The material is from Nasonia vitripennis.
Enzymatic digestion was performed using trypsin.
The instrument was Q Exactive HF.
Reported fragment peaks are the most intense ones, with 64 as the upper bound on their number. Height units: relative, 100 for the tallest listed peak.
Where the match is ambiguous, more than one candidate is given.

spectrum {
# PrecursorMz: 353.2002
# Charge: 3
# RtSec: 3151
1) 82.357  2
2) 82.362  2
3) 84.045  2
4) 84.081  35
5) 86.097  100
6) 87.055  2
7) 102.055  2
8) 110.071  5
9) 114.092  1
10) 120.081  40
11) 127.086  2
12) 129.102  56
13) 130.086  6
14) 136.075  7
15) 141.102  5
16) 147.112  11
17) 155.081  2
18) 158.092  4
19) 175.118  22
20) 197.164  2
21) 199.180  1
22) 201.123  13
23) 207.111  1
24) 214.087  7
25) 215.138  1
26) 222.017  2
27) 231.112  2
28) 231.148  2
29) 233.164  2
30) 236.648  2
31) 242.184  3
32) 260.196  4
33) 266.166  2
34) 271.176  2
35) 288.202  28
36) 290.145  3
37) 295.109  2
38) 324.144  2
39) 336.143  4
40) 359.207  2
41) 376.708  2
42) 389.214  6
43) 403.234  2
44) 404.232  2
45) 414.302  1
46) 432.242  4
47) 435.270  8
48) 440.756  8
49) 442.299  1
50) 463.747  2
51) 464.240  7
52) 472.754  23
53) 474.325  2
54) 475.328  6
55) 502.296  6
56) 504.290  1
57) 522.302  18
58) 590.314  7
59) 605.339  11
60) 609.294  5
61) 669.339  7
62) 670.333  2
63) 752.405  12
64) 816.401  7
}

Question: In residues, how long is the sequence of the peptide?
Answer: It has 8 residues.

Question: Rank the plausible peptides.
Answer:
* LKFM(+15.99)SFLR: 99%

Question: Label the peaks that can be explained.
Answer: imm L/I 86.10; imm F 120.08; imm K-NH3 84.08; y2 288.20; y7++ 472.75; y1 175.12; y4 522.30; y6-CH4SO 752.41; y5-CH4SO 605.34; y7-CH4SO++ 440.76; y3 435.27; y6 816.40; y5 669.34; y7-NH3++ 464.24; y1-NH3 158.09; b2 242.18; int. FM(+15.99) 295.11; y2-NH3 271.18; y7-H2O++ 463.75; y4-H2O 504.29